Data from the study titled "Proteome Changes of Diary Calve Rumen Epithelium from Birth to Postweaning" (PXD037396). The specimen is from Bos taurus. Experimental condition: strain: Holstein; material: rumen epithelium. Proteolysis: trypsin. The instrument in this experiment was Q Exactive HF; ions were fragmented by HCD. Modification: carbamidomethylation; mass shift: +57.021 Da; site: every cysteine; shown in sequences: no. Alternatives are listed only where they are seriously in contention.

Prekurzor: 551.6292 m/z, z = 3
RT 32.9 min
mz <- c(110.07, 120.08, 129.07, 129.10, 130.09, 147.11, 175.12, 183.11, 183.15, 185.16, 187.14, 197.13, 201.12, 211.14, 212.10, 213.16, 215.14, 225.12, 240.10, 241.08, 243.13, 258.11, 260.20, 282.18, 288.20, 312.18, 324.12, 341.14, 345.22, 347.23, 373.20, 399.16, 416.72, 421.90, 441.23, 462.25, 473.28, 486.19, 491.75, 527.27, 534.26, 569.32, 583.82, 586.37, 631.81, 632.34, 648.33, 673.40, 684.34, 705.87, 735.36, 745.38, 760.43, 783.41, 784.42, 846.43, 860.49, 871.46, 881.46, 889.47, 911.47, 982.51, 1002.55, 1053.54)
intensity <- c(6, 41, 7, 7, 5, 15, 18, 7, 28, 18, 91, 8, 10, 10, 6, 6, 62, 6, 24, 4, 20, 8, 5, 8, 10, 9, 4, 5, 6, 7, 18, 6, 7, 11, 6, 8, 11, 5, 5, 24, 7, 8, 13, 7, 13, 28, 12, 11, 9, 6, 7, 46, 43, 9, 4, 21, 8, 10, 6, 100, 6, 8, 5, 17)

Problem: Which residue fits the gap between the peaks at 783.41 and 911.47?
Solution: A difference of 128.06 is observed; it matches glutamine (Q), residue mass 128.06.

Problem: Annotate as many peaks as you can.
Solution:
  175.12 y1
  312.18 y2
  569.32 y4
  684.34 y5
  783.41 y6
  911.47 y7
  982.51 y8
  491.75 y8(2+)
  1053.54 y9
  527.27 y9(2+)
  583.82 y10(2+)
  632.34 y11(2+)
  421.90 y11(3+)
  705.87 y12(2+)
  243.13 b2
  225.12 b2-H2O
  215.14 a2
  282.18 int(PIA)
  110.07 imm H
  120.08 imm F

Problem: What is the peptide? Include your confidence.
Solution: ELFPIAAQVDKEHR
Estimated confidence: 0.99
Likely co-fragmented peptide: EQTPWDSIK (2+, m/z 552.27): y1 147.11, b2 258.11, y2 260.20, y3 347.23, y4 462.25, y5 648.33, y6 745.38, y7 846.43